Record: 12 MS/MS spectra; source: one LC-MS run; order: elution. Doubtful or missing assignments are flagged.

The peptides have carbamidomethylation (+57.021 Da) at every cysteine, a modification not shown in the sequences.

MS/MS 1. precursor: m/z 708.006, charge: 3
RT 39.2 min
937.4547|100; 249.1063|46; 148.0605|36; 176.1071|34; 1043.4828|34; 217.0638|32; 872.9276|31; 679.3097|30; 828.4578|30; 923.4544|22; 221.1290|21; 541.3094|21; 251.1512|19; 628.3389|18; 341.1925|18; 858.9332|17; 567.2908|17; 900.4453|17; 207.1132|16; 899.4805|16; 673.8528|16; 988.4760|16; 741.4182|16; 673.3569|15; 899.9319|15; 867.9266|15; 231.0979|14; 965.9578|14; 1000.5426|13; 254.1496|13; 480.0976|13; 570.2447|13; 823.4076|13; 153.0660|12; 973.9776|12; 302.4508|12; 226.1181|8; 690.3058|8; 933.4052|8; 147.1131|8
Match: CRGQSISVTSIRPCAAETQ(+0.98), fair
Annotation: 148.0605 [y1] | 231.0979 [y2-H2O] | 249.1063 [y2] | 673.3569 [b12^2] | 673.8528 [b12^2 isotope] | 872.9276 [b16^2] | 933.4052 [y8] | 937.4547 [b17^2]

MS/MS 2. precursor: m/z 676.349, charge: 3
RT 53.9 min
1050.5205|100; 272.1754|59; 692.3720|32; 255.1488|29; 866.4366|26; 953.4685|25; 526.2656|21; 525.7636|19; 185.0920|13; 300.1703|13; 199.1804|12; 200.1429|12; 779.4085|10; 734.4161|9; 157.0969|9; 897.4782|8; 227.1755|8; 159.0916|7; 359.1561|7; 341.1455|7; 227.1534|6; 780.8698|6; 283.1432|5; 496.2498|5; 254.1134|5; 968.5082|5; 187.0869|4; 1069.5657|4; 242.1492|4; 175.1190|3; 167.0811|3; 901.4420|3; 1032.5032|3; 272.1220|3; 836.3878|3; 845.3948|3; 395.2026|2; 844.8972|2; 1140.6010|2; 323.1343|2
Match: APSIVQDGPQPSSGLEGMVR isolated at M+2, speculative / GPPRHPQAGEIEAGGAGGGRR, speculative
More than one peptide fits the precursor and some of the fragments.
Annotation (first sequence): 175.1190 [y1] | 1032.5032 [y10]

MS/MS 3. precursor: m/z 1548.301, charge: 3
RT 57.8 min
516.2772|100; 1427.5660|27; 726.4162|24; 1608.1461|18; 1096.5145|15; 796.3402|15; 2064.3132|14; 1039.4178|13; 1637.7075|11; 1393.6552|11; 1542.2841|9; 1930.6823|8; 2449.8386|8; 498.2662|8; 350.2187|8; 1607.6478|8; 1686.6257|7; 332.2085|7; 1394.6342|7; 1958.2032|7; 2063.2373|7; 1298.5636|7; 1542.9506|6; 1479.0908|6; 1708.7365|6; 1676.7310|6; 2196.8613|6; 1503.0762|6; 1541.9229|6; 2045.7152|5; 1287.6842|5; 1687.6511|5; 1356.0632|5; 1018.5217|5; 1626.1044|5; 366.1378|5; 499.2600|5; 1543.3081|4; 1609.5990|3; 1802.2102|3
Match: HLVCNGDQDCLDGSDEDDCEDVRAIDEDCSQYEPIPGSQK isolated at M+2, good
Annotation: 332.2085 [b3-H2O] | 350.2187 [b3] | 498.2662 [y5-H2O] | 499.2600 [y5-NH3] | 516.2772 [y5] | 726.4162 [y7] | 796.3402 [b7] | 1018.5217 [y9] | 1039.4178 [b9] | 1096.5145 [y19^2] | 1298.5636 [y22^2] | 1356.0632 [y23^2] | 1393.6552 [y12] | 1427.5660 [b12] | 1541.9229 [parent-NH3^3] | 1607.6478 [y28^2] | 1608.1461 [y28^2 isotope] | 1637.7075 [y14] | 1686.6257 [b15] | 1930.6823 [b17] | 1958.2032 [b33^2] | 2045.7152 [b18] | 2449.8386 [b21]

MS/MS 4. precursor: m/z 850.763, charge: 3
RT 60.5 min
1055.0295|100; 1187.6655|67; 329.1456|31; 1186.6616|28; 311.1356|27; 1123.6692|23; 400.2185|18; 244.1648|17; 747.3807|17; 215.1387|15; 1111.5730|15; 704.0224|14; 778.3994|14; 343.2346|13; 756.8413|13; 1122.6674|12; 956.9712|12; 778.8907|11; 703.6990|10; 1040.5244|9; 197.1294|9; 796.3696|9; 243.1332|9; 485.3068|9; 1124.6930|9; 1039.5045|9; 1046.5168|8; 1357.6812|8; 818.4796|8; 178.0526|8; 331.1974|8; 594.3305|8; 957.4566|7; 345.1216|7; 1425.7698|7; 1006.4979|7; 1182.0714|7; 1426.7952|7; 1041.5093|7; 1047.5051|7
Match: EAQLPVIEN(+0.98)KVCNRYEFLNGR, tentative / EAQLPVIENKVCN(+0.98)RYEFLNGR, speculative / EAQLPVIENKVCNRYEFLN(+0.98)GR, speculative
The site of the modification is ambiguous.
Annotation (first sequence): 311.1356 [b3-H2O] | 329.1456 [b3] | 778.3994 [y12^2] | 956.9712 [y15^2] | 1006.4979 [y16^2] | 1046.5168 [b17^2] | 1055.0295 [y17^2] | 1111.5730 [y18^2]

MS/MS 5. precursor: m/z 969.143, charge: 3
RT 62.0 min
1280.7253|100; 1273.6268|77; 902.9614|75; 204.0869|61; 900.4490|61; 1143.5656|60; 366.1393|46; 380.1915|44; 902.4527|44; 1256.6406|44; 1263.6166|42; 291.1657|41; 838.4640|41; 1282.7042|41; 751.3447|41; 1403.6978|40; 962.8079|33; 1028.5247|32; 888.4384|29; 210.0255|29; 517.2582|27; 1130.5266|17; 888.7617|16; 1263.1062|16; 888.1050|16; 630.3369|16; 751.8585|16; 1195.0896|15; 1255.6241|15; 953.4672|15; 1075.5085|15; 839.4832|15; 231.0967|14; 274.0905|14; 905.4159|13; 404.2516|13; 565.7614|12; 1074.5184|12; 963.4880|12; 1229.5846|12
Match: ELHHLQEQN(+0.98)VSN(+0.98)AFLDKGEFYIGSK, tentative / ELHHLQEQ(+0.98)NVSN(+0.98)AFLDKGEFYIGSK, speculative / ELHHLQEQ(+0.98)NVSNAFLDKGEFYIGSK isolated at M+1, speculative / ELHHLQ(+0.98)EQNVSN(+0.98)AFLDKGEFYIGSK, speculative
Annotation (first sequence): 291.1657 [y3] | 380.1915 [b3] | 404.2516 [y4] | 517.2582 [b4] | 565.7614 [b9^2] | 630.3369 [b5] | 751.8585 [b13^2] | 888.4384 [y16^2] | 900.4490 [y8] | 1028.5247 [y9] | 1074.5184 [y19^2] | 1130.5266 [b9] | 1143.5656 [y10] | 1195.0896 [y21^2] | 1229.5846 [b10] | 1256.6406 [y11] | 1263.6166 [y22^2] | 1403.6978 [y12]

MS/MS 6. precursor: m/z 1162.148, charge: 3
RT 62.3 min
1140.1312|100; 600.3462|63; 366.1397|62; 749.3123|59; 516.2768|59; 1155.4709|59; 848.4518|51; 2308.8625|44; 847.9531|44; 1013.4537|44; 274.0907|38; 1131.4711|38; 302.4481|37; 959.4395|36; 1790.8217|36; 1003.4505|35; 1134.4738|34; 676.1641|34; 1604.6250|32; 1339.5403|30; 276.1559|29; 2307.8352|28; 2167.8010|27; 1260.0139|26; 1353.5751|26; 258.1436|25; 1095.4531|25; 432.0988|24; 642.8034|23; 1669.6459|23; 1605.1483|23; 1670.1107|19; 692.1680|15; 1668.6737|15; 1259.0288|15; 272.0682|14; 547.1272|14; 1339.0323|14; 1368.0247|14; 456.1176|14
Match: CN(+0.98)M(+15.99)GYEYSERGDAVCTESGWRPLPSCEEK, speculative / CNM(+15.99)GYEYSERGDAVCTESGWRPLPSCEEK isolated at M+1, speculative
The extra dalton could be deamidation or an isotope peak.
Annotation (first sequence): 258.1436 [y2-H2O] | 276.1559 [y2] | 642.8034 [y10-NH3^2] | 749.3123 [y6] | 959.4395 [y8] | 1003.4505 [y17^2] | 1605.1483 [b27^2] | 1669.6459 [b28^2]

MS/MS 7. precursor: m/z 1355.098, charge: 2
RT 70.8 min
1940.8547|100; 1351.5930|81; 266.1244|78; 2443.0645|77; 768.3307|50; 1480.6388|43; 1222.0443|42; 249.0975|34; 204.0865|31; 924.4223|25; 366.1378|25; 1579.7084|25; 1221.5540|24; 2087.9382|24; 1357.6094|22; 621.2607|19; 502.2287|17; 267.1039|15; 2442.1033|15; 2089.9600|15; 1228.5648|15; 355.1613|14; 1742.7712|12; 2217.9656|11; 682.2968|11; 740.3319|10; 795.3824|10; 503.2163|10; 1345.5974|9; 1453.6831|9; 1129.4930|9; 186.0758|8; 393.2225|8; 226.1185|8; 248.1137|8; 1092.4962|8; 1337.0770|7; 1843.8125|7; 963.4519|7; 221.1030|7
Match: HQPQ(+0.98)EFPTYVEPTNDEICEAFR isolated at M+1, good
Annotation: 226.1185 [int. QP] | 248.1137 [b2-H2O] | 249.0975 [b2-NH3] | 266.1244 [b2] | 355.1613 [int. QPQ(+0.98)] | 393.2225 [y3] | 503.2163 [int. PQ(+0.98)EF] | 621.2607 [b5] | 682.2968 [y5] | 740.3319 [a6] | 768.3307 [b6] | 795.3824 [y6] | 924.4223 [y7] | 1129.4930 [b9] | 1222.0443 [y20^2] | 1228.5648 [b10] | 1345.5974 [parent-H2O^2] | 1351.5930 [y11] | 1357.6094 [b11] | 1480.6388 [y12] | 1579.7084 [y13] | 1742.7712 [y14] | 1843.8125 [y15] | 1940.8547 [y16] | 2087.9382 [y17] | 2443.0645 [y20]

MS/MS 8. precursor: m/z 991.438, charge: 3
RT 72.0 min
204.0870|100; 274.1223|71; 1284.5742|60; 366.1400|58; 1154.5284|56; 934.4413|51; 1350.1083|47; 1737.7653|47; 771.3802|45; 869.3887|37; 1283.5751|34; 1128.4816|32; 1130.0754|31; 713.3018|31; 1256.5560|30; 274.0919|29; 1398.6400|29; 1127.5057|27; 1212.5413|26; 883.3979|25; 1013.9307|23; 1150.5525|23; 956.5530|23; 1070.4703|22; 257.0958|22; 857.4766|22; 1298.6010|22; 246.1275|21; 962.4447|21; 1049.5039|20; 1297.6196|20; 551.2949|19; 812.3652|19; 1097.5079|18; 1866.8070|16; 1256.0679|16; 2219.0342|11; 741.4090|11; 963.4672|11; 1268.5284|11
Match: LCMGSGLNLCEPNN(+0.98)KEGYYGYTGAFR, tentative / LCMGSGLNLCEPN(+0.98)NKEGYYGYTGAFR, tentative
The site of the modification is ambiguous.
Annotation (first sequence): 246.1275 [a2] | 274.1223 [b2] | 551.2949 [y5] | 771.3802 [y7] | 812.3652 [y14-NH3^2] | 869.3887 [y15^2] | 934.4413 [y8] | 1013.9307 [y17^2] | 1070.4703 [y18^2] | 1097.5079 [y9] | 1127.5057 [y19^2] | 1154.5284 [y10] | 1212.5413 [y21^2] | 1256.0679 [y22^2] | 1283.5751 [y11] | 1284.5742 [y23^2] | 1350.1083 [y24^2] | 1737.7653 [y15] | 1866.8070 [y16]

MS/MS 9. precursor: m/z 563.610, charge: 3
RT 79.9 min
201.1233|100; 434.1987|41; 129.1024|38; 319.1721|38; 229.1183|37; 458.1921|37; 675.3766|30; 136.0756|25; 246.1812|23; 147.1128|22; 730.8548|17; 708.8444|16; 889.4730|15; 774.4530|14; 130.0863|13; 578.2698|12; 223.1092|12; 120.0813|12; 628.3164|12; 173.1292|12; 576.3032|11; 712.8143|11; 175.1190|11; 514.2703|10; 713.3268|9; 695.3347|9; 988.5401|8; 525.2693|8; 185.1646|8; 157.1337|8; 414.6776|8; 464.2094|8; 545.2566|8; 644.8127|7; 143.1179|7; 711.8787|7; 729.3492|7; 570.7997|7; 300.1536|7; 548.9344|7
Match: unknown

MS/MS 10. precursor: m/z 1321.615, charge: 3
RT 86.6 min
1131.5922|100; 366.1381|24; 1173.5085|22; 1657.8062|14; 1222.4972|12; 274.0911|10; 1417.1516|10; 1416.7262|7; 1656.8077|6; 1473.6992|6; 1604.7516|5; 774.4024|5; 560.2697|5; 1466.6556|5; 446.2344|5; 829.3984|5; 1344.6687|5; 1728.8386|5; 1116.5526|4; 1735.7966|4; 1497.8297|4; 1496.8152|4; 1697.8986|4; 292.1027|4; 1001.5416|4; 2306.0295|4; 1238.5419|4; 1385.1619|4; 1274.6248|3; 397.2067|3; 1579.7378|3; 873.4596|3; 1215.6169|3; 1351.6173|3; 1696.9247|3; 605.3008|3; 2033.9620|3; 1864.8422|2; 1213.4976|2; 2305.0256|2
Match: YRGDQDATMSILDISMMTGFAPDTDDLKQ(+0.98)LANGVDR isolated at M+1, good
Annotation: 446.2344 [y4] | 560.2697 [y5] | 829.3984 [y15^2] | 873.4596 [y8] | 1001.5416 [y9] | 1238.5419 [b11] | 1344.6687 [y12] | 1351.6173 [b12] | 1466.6556 [b13] | 1579.7378 [b14] | 1657.8062 [y15] | 1728.8386 [y16] | 1735.7966 [y32^2] | 2033.9620 [y19] | 2305.0256 [b21] | 2306.0295 [b21 isotope]

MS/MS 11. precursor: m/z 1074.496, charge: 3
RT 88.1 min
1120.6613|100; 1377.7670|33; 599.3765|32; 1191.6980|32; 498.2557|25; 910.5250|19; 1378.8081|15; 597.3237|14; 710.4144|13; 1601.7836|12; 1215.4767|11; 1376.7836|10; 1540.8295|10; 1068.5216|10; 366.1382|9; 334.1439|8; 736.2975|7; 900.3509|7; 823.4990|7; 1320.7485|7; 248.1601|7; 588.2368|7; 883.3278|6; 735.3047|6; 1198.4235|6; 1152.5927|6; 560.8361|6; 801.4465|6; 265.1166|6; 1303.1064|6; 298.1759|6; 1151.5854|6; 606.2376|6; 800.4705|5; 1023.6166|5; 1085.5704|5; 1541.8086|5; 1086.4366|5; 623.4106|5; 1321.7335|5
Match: EYANQFM(+15.99)WEYSTN(+0.98)YGQ(+0.98)APLSLLVSYTK, tentative / EYANQFM(+15.99)WEYSTNYGQ(+0.98)APLSLLVSYTK isolated at M+1, speculative
The extra dalton could be deamidation or an isotope peak.
Annotation (first sequence): 248.1601 [y2] | 265.1166 [a2] | 298.1759 [int. PLS] | 498.2557 [y4] | 560.8361 [y10^2] | 588.2368 [b5-H2O] | 597.3237 [y5] | 623.4106 [int. PLSLLV] | 710.4144 [y6] | 735.3047 [b6-H2O] | 736.2975 [b6-NH3] | 823.4990 [y7] | 883.3278 [b7-NH3] | 900.3509 [b7] | 910.5250 [y8] | 1023.6166 [y9] | 1068.5216 [y19^2] | 1086.4366 [b8] | 1120.6613 [y10] | 1191.6980 [y11] | 1215.4767 [b9] | 1320.7485 [y12] | 1377.7670 [y13] | 1540.8295 [y14]

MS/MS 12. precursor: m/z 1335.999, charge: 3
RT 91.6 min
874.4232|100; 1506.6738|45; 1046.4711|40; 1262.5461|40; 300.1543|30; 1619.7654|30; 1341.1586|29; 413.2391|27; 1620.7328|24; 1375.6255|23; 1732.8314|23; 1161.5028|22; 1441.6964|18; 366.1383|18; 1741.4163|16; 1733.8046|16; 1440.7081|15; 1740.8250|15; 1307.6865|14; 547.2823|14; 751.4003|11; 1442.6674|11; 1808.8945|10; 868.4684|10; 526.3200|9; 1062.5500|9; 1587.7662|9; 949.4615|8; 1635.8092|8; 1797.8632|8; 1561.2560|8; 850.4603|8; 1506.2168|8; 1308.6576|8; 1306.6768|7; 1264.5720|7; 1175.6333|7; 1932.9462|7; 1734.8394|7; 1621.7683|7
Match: GIEILNQ(+0.98)VQESLPELSNHASILIMLTDGDPTEGVTDR, tentative / GIEILN(+0.98)QVQESLPELSNHASILIMLTDGDPTEGVTDR, speculative
The site of the modification is ambiguous.
Annotation (first sequence): 300.1543 [b3] | 413.2391 [b4] | 526.3200 [b5] | 547.2823 [y5] | 751.4003 [b7-H2O] | 850.4603 [b8-H2O] | 868.4684 [b8] | 874.4232 [y8] | 1046.4711 [y10] | 1161.5028 [y11] | 1262.5461 [y12] | 1307.6865 [b12-H2O] | 1308.6576 [b12-NH3] | 1341.1586 [y25^2] | 1375.6255 [y13] | 1506.6738 [y14] | 1561.2560 [y29-NH3^2] | 1619.7654 [y15] | 1732.8314 [y16] | 1740.8250 [y32^2] | 1932.9462 [y18]

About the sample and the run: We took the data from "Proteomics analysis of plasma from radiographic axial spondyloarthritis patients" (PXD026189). Biological source: Homo sapiens. The sample: material: depleted plasma; treatment: adalimumab; clinical group: axial spondyloarthritis, non-responder. The enzyme used for digestion was trypsin. Source instrument: Q Exactive HF.